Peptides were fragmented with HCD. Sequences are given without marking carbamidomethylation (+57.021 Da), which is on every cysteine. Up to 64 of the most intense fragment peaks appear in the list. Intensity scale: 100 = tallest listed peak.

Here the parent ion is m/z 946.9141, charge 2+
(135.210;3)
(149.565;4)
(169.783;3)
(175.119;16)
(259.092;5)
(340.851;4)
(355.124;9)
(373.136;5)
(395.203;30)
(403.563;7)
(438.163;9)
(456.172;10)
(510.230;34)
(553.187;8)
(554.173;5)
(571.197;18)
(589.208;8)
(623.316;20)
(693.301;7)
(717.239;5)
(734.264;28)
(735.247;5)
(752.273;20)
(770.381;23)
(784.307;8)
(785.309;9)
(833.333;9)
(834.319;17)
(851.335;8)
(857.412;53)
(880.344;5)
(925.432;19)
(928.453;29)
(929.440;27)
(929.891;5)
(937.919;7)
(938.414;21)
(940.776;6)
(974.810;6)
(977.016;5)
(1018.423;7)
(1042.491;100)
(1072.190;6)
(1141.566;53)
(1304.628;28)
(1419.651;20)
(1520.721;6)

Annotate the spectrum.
[(175.119, "y1"), (395.203, "y3"), (510.230, "y4"), (623.316, "y5"), (770.381, "y6"), (857.412, "y7"), (928.453, "y8"), (1042.491, "y9"), (1141.566, "y10"), (1304.628, "y11"), (1419.651, "y12"), (259.092, "b2"), (373.136, "b3"), (589.208, "b5"), (752.273, "b6"), (851.335, "b7"), (355.124, "b3-18"), (456.172, "b4-18"), (571.197, "b5-18"), (734.264, "b6-18"), (735.247, "b6-17"), (833.333, "b7-18"), (834.319, "b7-17"), (1018.423, "b9-18"), (937.919, "p-18^2+"), (938.414, "p-17^2+")]

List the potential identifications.
EENTDYVNASFIDGYR, probability 0.99